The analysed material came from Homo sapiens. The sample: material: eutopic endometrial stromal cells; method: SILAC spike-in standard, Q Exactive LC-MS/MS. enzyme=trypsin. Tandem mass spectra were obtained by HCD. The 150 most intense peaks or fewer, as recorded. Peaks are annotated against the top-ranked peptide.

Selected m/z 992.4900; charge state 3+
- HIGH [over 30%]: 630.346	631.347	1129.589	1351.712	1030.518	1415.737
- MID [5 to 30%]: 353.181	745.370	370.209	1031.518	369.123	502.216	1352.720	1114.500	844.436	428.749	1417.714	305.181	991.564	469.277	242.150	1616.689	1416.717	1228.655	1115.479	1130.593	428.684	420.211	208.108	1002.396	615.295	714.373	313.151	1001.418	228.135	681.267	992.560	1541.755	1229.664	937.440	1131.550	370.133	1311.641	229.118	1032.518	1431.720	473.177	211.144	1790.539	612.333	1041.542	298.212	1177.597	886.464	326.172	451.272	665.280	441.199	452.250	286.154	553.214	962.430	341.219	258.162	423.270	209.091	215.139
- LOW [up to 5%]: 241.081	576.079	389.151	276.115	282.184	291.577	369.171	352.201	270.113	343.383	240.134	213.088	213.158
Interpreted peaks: 305.181: y3 +GTK; 420.211: y4 +D; 630.346: y6 +PL; 745.370: y7 +D; 844.436: y8 +V; 1030.518: y9 +W; 1129.589: y10 +V; 1228.655: y11 +V; 612.333: y6-H2O; 208.108: b2-H2O; 209.091: b2-NH3; 369.123: b3-NH3; 681.267: b6-NH3; 1001.418: b9-H2O; 1002.396: b9-NH3; 1114.500: b10-H2O; 1115.479: b10-NH3; 1616.689: b14-NH3; 211.144: PL internal; 213.088: DP internal; 213.158: LV internal; 229.118: DL internal; 258.162: VW-CO internal; 286.154: VW internal; 313.151: PSQ internal; 326.172: DPL internal; 441.199: DPLD internal; 473.177: C(+57.02)PSQ internal; 502.216: KEED internal; 631.347: y6 13C; 1031.518: y9 13C; 1032.518: y9 13C2; 1130.593: y10 13C; 1229.664: y11 13C
Call: QPC(+57.02)PSQYSAIKEEDLVVWVDPLDGTK picked at isotope +1
ID confidence: fairly high
Theoretical neutral mass: 2973.4430 Da
Share of listed intensity explained: 55%
Protein: 3'(2'),5'-bisphosphate nucleotidase 1 (BPNT1, O95861)
Residues: 98-123
Taxon: Homo sapiens
Neutral mass: 2974.448 Da (M+1 peak)